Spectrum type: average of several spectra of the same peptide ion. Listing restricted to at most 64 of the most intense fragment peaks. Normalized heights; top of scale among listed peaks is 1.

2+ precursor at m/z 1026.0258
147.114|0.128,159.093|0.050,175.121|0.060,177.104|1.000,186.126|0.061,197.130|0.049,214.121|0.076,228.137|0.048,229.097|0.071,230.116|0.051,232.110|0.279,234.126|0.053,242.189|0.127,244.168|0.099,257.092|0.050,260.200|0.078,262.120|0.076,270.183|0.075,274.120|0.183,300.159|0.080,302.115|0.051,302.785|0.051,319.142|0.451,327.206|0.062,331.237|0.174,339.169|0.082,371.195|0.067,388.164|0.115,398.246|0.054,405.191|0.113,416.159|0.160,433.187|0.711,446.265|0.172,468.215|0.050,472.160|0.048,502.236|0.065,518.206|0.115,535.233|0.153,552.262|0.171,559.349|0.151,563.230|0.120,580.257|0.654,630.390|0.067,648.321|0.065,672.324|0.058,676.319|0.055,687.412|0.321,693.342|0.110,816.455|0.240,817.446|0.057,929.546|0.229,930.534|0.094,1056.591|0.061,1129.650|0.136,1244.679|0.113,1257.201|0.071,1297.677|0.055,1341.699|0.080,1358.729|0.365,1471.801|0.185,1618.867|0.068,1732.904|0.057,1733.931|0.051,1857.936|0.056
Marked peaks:
mz,ion
147.114,y1
177.104,a1
228.137,int. IN
229.097,int. NN
234.126,int. NF-CO
242.189,y2-H2O
260.200,y2
262.120,int. NF
300.159,int. LEG
302.115,b2-NH3
319.142,b2
331.237,y3
371.195,int. LEGA
405.191,a3
416.159,b3-NH3
433.187,b3
446.265,y4
552.262,a4
559.349,y5
563.230,b4-NH3
580.257,b4
630.390,y6
676.319,b5-NH3
687.412,y7
693.342,b5
816.455,y8
817.446,y8 isotope
929.546,y9
930.534,y9 isotope
1129.650,y11
1244.679,y12
1341.699,y13-NH3
1358.729,y13
1471.801,y14
1618.867,y15
ID: [Carbamidomethyl]-FNNFINDSLLEGAIDALK
Reliability: very high
Mods: carbamidomethylation on the N-terminus | Formula: C92H143N23O30 | Monoisotopic mass: 2050.0371 Da | Bonds covered: 15 of 17 | From protein: 6,7-dimethyl-8-ribityllumazine synthase (ribE, P61714) | Position in protein: 22-39 | Order not shown by the fragments: F1-N2, S8-L9

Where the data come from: The sample analysed here came from Escherichia coli. Fragmentation technique: HCD.